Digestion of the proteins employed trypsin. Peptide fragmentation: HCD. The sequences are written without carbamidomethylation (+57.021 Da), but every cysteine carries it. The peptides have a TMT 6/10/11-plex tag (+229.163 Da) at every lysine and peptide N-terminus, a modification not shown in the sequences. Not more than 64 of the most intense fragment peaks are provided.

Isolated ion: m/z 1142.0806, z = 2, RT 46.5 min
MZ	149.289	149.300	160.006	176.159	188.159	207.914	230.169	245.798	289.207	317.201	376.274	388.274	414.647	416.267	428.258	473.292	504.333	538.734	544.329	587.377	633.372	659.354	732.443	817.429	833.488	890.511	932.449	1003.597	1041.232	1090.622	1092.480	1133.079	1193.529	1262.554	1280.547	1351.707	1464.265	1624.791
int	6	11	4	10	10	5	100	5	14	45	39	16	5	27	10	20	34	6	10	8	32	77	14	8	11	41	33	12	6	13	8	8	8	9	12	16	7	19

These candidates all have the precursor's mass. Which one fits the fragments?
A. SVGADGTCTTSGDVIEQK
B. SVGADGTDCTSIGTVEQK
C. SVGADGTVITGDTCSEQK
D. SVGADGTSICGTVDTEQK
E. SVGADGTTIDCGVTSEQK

B.

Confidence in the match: 0.99
Peak annotations:
  230.169 whole tag
  289.207 a1
  317.201 b1
  376.274 y1
  388.274 a2
  416.267 b2
  473.292 b3
  504.333 y2
  544.329 b4
  633.372 y3
  659.354 b5
  732.443 y4
  817.429 b7
  833.488 y5
  890.511 y6
  932.449 b8
  1003.597 y7
  1090.622 y8
  1092.480 b9
  1133.079 parent-H2O++
  1193.529 b10
  1262.554 b11-H2O
  1280.547 b11
  1351.707 y10
  1624.791 y13